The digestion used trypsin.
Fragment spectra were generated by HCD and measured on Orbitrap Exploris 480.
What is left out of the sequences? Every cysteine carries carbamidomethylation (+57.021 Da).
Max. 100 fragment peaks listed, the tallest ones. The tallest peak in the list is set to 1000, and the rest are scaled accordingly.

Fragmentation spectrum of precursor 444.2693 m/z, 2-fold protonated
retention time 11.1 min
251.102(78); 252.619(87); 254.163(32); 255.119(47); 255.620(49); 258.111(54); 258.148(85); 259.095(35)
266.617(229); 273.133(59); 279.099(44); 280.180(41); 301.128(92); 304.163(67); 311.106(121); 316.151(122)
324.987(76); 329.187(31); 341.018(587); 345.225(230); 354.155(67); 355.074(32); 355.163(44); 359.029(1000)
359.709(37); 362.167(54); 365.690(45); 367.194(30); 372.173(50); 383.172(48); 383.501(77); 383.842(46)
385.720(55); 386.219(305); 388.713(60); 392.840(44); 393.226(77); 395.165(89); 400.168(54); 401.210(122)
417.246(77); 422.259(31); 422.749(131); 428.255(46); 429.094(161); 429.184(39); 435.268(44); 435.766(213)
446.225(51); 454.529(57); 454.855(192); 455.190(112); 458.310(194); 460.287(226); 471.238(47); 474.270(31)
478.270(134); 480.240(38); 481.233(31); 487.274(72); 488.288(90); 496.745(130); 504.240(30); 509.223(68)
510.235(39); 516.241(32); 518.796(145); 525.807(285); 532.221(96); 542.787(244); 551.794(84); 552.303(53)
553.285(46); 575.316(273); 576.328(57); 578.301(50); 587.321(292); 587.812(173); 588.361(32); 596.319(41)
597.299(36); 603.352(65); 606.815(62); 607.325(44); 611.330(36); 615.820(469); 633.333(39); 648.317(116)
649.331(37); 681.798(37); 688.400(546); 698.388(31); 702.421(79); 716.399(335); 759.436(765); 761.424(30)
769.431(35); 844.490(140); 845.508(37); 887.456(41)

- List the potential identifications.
  KAIDTALR
Confidence in the match: 0.95
Next best: -

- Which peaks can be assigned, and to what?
  460.29 -> y4, 575.32 -> y5, 688.40 -> y6, 759.44 -> y7, 428.26 -> b4, 435.27 -> prec-H2O²⁺
Probably co-isolated: TGAEEKEELVAR [z=3] - 345.23 -> y3, 458.31 -> y4, 716.40 -> y6, 844.49 -> y7